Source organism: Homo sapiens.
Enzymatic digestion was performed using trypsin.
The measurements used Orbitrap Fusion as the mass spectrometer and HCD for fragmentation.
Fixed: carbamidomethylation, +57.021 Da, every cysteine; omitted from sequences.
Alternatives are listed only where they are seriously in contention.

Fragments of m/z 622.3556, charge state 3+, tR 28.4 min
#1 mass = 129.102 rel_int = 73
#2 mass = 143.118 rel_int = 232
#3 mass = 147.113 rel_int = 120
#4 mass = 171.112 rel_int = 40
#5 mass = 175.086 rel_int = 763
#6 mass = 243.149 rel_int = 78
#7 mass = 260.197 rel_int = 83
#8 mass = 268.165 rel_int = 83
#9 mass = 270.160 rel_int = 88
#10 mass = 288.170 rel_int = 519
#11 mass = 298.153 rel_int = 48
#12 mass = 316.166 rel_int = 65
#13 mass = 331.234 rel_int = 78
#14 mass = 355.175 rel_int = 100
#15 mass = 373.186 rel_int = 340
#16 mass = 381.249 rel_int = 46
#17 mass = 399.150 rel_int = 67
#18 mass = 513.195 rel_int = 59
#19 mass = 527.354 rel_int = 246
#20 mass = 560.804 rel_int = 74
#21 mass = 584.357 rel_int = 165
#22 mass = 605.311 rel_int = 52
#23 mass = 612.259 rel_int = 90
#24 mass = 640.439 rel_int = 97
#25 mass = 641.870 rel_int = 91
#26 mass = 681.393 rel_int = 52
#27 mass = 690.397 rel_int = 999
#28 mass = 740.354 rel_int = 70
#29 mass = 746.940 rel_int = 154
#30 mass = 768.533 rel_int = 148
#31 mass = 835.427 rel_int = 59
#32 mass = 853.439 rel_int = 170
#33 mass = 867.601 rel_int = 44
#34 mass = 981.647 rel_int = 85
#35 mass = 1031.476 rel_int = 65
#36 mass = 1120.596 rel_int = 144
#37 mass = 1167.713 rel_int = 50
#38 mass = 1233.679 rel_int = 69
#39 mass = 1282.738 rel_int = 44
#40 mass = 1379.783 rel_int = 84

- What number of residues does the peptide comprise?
  Length: 17 residues.

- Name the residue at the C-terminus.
  Lysine, written K.

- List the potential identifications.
    GIW(+15.99)IPDGENVKIPVAIK 0.90

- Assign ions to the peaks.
  129.102 [y1-H2O], 143.118 [a2], 147.113 [y1], 171.112 [b2], 260.197 [y2], 268.165 [internal-PVA], 288.170 [internal-IW(+15.99)-CO], 316.166 [internal-IW(+15.99)], 331.234 [y3], 355.175 [b3-H2O], 373.186 [b3], 381.249 [internal-IPVA], 399.150 [internal-PDGE], 513.195 [internal-PDGEN], 527.354 [y5], 584.357 [y11(2+)], 612.259 [internal-PDGENV], 640.439 [y6], 641.870 [y12(2+)], 681.393 [y13-H2O(2+)], 690.397 [y13(2+)], 746.940 [y14(2+)], 768.533 [y7], 867.601 [y8], 981.647 [y9], 1167.713 [y11], 1282.738 [y12], 1379.783 [y13]

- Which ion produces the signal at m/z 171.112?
  The ion at m/z 171.112 is b2, corresponding to the first 2 residues (GI), charge 1+.

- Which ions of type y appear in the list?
  y1, y2, y3, y5, y6, y7, y8, y9, y11, y12, y13 and y14.

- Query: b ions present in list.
  b2 and b3.

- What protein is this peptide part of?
  Receptor tyrosine-protein kinase erbB-2 (ERBB2, P04626), residues 737 to 753.